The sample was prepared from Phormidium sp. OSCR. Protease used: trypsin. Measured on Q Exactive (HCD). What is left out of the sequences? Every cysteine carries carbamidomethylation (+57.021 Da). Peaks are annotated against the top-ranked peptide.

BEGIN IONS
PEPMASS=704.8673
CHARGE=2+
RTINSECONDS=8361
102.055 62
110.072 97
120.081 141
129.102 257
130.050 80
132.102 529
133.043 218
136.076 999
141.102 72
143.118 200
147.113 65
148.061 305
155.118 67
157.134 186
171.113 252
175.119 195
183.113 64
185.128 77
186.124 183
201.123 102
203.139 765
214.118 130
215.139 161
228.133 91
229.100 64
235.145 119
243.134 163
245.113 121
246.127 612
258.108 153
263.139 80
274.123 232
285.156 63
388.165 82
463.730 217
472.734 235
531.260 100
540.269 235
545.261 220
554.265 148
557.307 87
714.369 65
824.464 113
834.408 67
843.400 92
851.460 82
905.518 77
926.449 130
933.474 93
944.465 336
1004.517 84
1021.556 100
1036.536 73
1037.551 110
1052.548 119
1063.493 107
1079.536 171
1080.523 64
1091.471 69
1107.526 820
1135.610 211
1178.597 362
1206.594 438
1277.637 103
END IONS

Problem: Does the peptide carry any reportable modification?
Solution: No modifications to list.

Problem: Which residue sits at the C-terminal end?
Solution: It is leucine or isoleucine (L/I).

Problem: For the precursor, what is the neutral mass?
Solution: Mass (neutral) 1407.720 Da, computed as (m/z − 1.00728) × 2.

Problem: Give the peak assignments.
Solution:
132.102 y1 +L
203.139 y2 +A
851.460 y7
1135.610 y10 +NGL
274.123 b2 +CL
388.165 b3 +N
714.369 b6 +GLR
944.465 b8 +ET
472.734 b8++
1107.526 b9 +Y
554.265 b9++
1206.594 b10 +V
1277.637 b11 +A
185.128 y2-H2O
926.449 b8-H2O
463.730 b8-H2O++
545.261 b9-H2O++
133.043 a1
246.127 a2
1079.536 a9
1178.597 a10
143.118 internal-GL-CO
171.113 internal-GL
228.133 internal-LN
235.145 internal-YV-CO
263.139 internal-YV
285.156 internal-LNG
102.055 immonium E
136.076 immonium Y

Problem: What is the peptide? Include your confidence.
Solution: CLNGLRETYVAL
Assignment confidence: confident, 99%
Competing matches: none

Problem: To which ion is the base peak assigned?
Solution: The m/z 136.076 peak is immonium Y, meaning the immonium ion of tyrosine.

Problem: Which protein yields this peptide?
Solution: Phycocyanin subunit beta (NIES30_02960, A0A1U7JBE0, Phormidium tenue), residues 109 to 120.

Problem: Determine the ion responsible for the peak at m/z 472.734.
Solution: The identity of the m/z 472.734 peak is b8++: the first 8 residues (CLNGLRET), charge 2+.